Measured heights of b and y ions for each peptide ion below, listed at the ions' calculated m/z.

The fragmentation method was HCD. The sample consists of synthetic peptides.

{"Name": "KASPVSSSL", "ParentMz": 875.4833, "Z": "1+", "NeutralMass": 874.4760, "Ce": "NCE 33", "m_z": [200.139, 219.134, 287.171, 384.224, 393.198, 483.293, 570.325, 589.319, 657.357, 676.351, 744.389], "rel": [10, 13, 27, 4, 13, 50, 28, 100, 25, 27, 16], "label": ["b2", "y2", "b3", "b4", "y4", "b5", "b6", "y6", "b7", "y7", "b8"]}

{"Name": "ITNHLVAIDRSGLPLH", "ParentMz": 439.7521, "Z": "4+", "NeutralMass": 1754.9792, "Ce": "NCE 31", "m_z": [156.077, 215.139, 233.624, 269.161, 290.166, 366.214, 390.230, 447.743, 464.265, 466.241, 476.609, 504.285, 514.623, 536.319, 539.804, 548.306, 579.325, 589.338, 623.351, 639.352, 645.880, 678.393, 695.894, 714.410, 744.420, 749.430, 779.452, 894.479, 1007.563, 1078.600, 1177.669, 1277.696], "rel": [100, 3, 1, 5, 2, 14, 6, 4, 1, 14, 27, 6, 9, 1, 19, 35, 4, 26, 2, 16, 17, 1, 4, 8, 4, 2, 1, 2, 1, 3, 2, 2], "label": ["y1", "b2", "b4++", "y2", "b5++", "y3", "y7++", "y8++", "b13+++", "b4", "y13+++", "y9++", "y14+++", "y5", "y10++", "y15+++", "b5", "y11++", "y6", "b12++", "y12++", "b6", "b13++", "y13++", "b14++", "b7", "y7", "y8", "y9", "y10", "y11", "b12"]}

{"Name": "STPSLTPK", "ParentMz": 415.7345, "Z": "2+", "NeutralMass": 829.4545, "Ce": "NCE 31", "m_z": [147.113, 189.087, 244.166, 286.140, 321.695, 345.213, 372.219, 458.297, 545.329, 642.382], "rel": [11, 31, 65, 2, 100, 17, 2, 9, 60, 83], "label": ["y1", "b2", "y2", "b3", "y6++", "y3", "y7++", "y4", "y5", "y6"]}

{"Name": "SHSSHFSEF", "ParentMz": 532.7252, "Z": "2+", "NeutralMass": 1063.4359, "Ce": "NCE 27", "m_z": [166.086, 225.098, 268.614, 295.129, 312.130, 333.648, 342.148, 377.164, 382.161, 385.664, 399.162, 450.186, 489.209, 529.229, 536.221, 666.288, 683.290, 753.320, 770.322, 840.352, 899.364], "rel": [26, 70, 5, 9, 12, 1, 20, 7, 8, 43, 4, 100, 18, 6, 30, 7, 29, 9, 18, 44, 17], "label": ["y1", "b2", "b5++", "y2", "b3", "y5++", "b6++", "y6++", "y3", "b7++", "b4", "b8++", "y8++", "y4", "b5", "y5", "b6", "y6", "b7", "y7", "b8"]}

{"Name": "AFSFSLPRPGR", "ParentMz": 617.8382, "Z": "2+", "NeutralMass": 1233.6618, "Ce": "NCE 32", "m_z": [175.119, 219.113, 291.677, 306.145, 329.193, 508.785, 582.347, 782.463, 906.483, 1016.564], "rel": [100, 41, 20, 30, 42, 61, 49, 25, 26, 22], "label": ["y1", "b2", "y5++", "b3", "y3", "y9++", "y5", "y7", "b8", "y9"]}

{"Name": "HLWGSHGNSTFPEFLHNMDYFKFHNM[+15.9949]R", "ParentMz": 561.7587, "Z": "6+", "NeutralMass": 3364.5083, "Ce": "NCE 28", "m_z": [175.119, 251.150, 287.132, 322.154, 359.675, 359.834, 360.666, 386.855, 388.185, 424.713, 436.197, 437.230, 445.207, 488.723, 498.248, 506.892, 539.247, 552.578, 573.256, 579.779, 581.283, 590.273, 612.781, 637.293, 639.296, 661.307, 682.310, 702.813, 714.661, 718.342, 720.325, 725.829, 759.834, 763.684, 797.366, 828.364, 848.420, 884.906, 958.440, 995.488, 1022.961], "rel": [2, 23, 3, 1, 2, 1, 5, 2, 5, 4, 6, 2, 37, 28, 6, 1, 36, 9, 11, 11, 3, 8, 12, 6, 19, 4, 18, 4, 100, 2, 10, 2, 11, 4, 1, 14, 3, 3, 6, 1, 1], "label": ["y1", "b2", "y4++", "y2", "b6++", "b10+++", "y5++", "y8+++", "b7++", "y6++", "y3", "b3", "b8++", "b9++", "y7++", "y11+++", "b10++", "y12+++", "y4", "y8++", "b5", "y13+++", "b11++", "y9++", "y14+++", "b12++", "y15+++", "y10++", "y16+++", "b6", "y5", "b13++", "y11++", "y17+++", "y18+++", "y12++", "y6", "y13++", "y14++", "y7", "y15++"]}

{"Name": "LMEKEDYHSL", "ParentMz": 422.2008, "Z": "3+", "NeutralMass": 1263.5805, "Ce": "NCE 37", "m_z": [110.071, 132.102, 219.134, 356.193, 446.214, 519.256, 576.255, 634.283, 746.339, 763.326, 891.421], "rel": [100, 23, 20, 26, 5, 9, 5, 7, 5, 9, 10], "label": ["imm. H", "y1", "y2", "y3", "y7++", "y4", "y9++", "y5", "b6", "y6", "y7"]}

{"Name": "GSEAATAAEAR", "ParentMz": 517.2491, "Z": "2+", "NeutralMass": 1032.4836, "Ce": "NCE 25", "m_z": [145.061, 175.119, 246.156, 274.103, 309.664, 345.140, 345.182, 375.199, 380.701, 416.178, 445.222, 446.236, 488.738, 517.225, 517.273, 588.262, 618.321, 659.299, 689.358, 760.395, 788.342, 859.379, 889.437], "rel": [14, 3, 14, 21, 2, 25, 2, 12, 1, 17, 3, 38, 1, 7, 60, 4, 100, 1, 79, 45, 1, 1, 6], "label": ["b2", "y1", "y2", "b3", "y6++", "b4", "y7++", "y3", "y8++", "b5", "y9++", "y4", "y10++", "b6", "y5", "b7", "y6", "b8", "y7", "y8", "b9", "b10", "y9"]}

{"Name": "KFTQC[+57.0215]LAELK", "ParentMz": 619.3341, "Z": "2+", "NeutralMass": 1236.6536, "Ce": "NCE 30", "m_z": [147.113, 260.197, 276.171, 389.239, 425.218, 460.277, 505.277, 546.281, 555.287, 733.391, 849.429, 861.450, 962.498, 978.471, 1109.566], "rel": [100, 61, 11, 9, 11, 13, 10, 25, 24, 24, 26, 15, 40, 38, 41], "label": ["y1", "y2", "b2", "y3", "b7++", "y4", "b4", "b9++", "y9++", "y6", "b7", "y7", "y8", "b8", "y9"]}

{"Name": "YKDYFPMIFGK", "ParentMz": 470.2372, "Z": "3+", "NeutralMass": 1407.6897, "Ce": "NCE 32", "m_z": [147.113, 204.134, 232.647, 292.166, 346.694, 351.203, 407.193, 464.287, 570.256, 595.327, 692.380, 717.324, 839.448, 945.417], "rel": [30, 50, 5, 7, 45, 100, 17, 66, 11, 57, 81, 24, 3, 3], "label": ["y1", "y2", "y4++", "b2", "y6++", "y3", "b3", "y4", "b4", "y5", "y6", "b5", "y7", "b7"]}